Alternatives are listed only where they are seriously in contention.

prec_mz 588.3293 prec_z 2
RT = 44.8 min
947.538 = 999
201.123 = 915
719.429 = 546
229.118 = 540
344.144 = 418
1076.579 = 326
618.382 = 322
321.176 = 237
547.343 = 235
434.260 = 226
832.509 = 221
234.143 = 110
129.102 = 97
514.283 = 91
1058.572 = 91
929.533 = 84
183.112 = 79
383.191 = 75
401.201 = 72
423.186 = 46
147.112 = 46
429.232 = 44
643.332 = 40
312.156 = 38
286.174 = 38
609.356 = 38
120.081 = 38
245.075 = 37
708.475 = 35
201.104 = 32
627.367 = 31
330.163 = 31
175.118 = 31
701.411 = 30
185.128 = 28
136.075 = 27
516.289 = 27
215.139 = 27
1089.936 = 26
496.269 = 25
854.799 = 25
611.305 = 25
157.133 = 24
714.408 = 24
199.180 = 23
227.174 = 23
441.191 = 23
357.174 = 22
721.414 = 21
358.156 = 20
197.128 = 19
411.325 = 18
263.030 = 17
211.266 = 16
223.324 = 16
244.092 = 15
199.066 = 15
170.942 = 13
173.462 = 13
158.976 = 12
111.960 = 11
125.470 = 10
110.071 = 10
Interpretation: VQ[+0.9840]DLTALLSSK
Confidence: 99%
Alternative assignments: none
PTMs: deamidation on Q2 | Theoretical neutral mass: 1174.6445 Da | Mass error: -0.4 ppm | Share of listed intensity explained: 86% | Cleavages seen: 10 of 10 | Organism: Homo sapiens | Residues whose order the peaks leave open: none
Peak identities:
ion	m/z
y1	147.112
y2	234.143
y3	321.176
y4	434.260
y5	547.343
y6	618.382
y7	719.429
y8	832.509
y9	947.538
y10	1076.579
b2	229.118
b3	344.144
y1-H2O	129.102
y7-H2O	701.411
y9-H2O	929.533
y10-H2O	1058.572
b6-H2O	611.305
a2	201.123
int. AL-CO	157.133
int. AL	185.128
int. LT-H2O	197.128
int. LL-CO	199.180
int. LT	215.139
int. LL	227.174
int. Q[+0.9840]D	245.075
int. LTA	286.174
int. DLT-H2O	312.156
int. DLT	330.163
int. DLTA	401.201

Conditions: The sample material stems from Homo sapiens. The proteins had been digested by trypsin. Fragmentation type: HCD.